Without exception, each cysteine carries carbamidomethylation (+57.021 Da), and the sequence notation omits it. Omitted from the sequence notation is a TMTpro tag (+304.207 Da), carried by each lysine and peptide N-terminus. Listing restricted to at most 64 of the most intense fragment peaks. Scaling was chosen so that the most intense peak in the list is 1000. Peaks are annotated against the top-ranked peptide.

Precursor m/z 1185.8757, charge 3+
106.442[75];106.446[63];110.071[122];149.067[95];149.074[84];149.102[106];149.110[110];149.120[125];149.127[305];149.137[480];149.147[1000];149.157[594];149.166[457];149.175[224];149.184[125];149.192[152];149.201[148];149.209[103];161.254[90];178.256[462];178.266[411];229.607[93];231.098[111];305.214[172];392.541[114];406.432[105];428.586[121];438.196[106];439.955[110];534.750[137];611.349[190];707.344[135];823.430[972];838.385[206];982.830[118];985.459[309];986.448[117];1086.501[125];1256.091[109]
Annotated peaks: 611.349: y(2) +CK, 823.430: y(4) +PD, 707.344: b(3) +CNQ, 838.385: b(4) +M, 985.459: b(5) +F, 1086.501: b(6) +T, 110.071: imm. H, 305.214: intact tag
Best hit: CNQMFTEGEEMYLQGSTVWHPDCK
ID confidence: probable
Mods: only the fixed ones
Molecular formula: C141[13C]14H233N35[15N]4O48S4
Monoisotopic mass: 3554.6224 Da
Error: -4.8 ppm
Intensity explained: 26%
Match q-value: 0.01
From protein: Actin-binding LIM protein 1 (Ablim1, Q8K4G5)
Location: 314-337
Observed mass: 3554.605 Da
Order taken from the database: C1-Q3, E7-H20, P21-D22, C23-K24

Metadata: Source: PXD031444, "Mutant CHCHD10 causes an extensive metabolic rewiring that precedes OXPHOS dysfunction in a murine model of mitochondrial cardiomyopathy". The biological material was derived from Mus musculus. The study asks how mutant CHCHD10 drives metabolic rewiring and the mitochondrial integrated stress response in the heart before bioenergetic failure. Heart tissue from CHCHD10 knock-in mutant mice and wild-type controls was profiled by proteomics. Experimental condition: material: heart. Enzymatic digestion was performed using trypsin. Note that the data were acquired on Orbitrap Fusion Lumos with HCD fragmentation.